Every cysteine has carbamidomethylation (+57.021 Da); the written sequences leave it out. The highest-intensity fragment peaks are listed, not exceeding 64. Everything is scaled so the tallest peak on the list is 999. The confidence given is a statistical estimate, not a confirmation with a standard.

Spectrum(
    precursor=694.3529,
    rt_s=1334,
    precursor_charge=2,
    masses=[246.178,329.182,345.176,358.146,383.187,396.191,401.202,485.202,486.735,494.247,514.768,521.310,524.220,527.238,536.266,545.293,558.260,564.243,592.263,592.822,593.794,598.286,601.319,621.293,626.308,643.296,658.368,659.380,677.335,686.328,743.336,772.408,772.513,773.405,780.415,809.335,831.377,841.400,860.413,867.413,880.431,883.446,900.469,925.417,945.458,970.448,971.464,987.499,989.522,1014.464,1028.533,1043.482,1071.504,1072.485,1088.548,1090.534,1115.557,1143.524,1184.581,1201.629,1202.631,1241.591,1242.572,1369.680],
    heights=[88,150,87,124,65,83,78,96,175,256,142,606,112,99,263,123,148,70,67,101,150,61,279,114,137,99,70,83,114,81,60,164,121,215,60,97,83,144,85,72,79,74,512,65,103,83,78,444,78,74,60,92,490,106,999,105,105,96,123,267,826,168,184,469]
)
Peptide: GEITSQNHGFAVK [0.99]
Elemental formula: C60H94N18O20; Calculated mass: 1386.6892 Da; Intensity explained: 42%; Bonds covered: 9 of 12; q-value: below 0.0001; Order taken from the database: G1-E2, G9-A11
Identified fragments: y2 = 246.178, b4-H2O = 383.187, b4 = 401.202, y9^2 = 494.247, y5 = 521.310, b10-H2O^2 = 527.238, y10-NH3^2 = 536.266, b6-H2O = 598.286, y11^2 = 601.319, b12^2 = 621.293, y6 = 658.368, y7 = 772.408, y8-NH3 = 883.446, y8 = 900.469, y9 = 987.499, y10 = 1088.548, y11 = 1201.629, b12 = 1241.591

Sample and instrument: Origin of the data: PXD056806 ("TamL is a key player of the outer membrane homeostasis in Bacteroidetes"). Organism of origin: Flavobacterium johnsoniae. Conditions of this sample: medium: CYE medium. Digest: trypsin. Instrument used: timsTOF Pro.